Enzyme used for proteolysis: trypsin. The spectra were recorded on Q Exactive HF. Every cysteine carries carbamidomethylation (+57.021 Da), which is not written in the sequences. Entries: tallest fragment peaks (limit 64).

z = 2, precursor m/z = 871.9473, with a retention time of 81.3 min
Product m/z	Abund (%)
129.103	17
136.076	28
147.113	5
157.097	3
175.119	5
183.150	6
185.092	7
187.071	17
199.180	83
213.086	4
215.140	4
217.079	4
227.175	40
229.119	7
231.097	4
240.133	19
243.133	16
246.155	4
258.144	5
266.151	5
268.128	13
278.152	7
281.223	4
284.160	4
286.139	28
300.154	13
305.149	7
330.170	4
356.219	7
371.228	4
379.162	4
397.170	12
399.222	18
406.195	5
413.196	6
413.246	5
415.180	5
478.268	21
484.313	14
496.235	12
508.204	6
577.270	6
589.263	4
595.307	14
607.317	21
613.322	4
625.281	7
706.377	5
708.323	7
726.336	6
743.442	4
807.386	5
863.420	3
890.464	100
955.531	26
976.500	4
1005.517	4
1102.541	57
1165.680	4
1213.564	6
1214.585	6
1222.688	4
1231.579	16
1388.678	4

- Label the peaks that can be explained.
  129.10 is y1-H2O, 147.11 is y1, 157.10 is int GV, 185.09 is int PS, 187.07 is int EG, 199.18 is a2, 213.09 is int PD, 215.14 is int IE-CO, 227.18 is b2, 229.12 is int VE, 231.10 is int ET, 243.13 is int IE, 266.15 is int PSV-H2O, 268.13 is int EGV-H2O, 278.15 is y2, 284.16 is int PSV, 286.14 is int EGV, 300.15 is int IEG, 356.22 is b3, 397.17 is int PDPS, 399.22 is int IEGV, 413.25 is b4, 415.18 is int EGVE, 478.27 is y4, 496.24 is int PDPSV, 607.32 is y5, 613.32 is int PSVETV, 625.28 is int PDPSVE, 706.38 is y6, 863.42 is prec-NH3^2, 890.46 is y8, 1102.54 is y10, 1213.56 is y11-H2O, 1231.58 is y11

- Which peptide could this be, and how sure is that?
  LIEGVEPDPSVETVMK
Match probability: 0.99
Could also be: none in contention

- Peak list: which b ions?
  b2, b3 and b4.

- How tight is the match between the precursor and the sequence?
  Since the calculated m/z is 871.9477, the error works out to -0.4 ppm.